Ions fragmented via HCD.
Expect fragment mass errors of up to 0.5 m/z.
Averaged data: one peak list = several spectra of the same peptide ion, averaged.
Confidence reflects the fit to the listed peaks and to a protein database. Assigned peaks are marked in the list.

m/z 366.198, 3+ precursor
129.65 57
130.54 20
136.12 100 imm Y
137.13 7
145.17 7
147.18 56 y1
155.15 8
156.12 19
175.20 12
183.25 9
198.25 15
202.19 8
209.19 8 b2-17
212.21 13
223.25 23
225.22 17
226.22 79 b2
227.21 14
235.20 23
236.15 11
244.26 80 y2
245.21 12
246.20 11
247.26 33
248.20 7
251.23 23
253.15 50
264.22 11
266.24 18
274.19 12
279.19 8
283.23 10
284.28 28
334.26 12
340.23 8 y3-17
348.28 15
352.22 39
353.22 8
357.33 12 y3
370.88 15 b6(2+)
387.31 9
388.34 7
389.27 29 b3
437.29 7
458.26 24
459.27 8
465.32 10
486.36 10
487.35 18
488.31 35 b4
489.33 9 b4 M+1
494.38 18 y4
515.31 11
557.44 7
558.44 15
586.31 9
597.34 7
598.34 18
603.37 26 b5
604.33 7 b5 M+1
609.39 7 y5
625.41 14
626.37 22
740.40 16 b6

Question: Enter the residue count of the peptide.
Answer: A total of 9 residues.

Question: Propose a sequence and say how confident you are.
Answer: PQYVDHIPK
Estimated confidence: 99%

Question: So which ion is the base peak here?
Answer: It is imm Y at m/z 136.12: the immonium ion of tyrosine.

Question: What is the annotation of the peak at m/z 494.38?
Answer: Ion y4 is the peak at m/z 494.38: the last 4 residues (HIPK), charge 1+.

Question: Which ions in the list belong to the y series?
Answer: y1, y2, y3, y4 and y5.

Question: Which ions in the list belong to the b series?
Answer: b2, b3, b4, b5 and b6.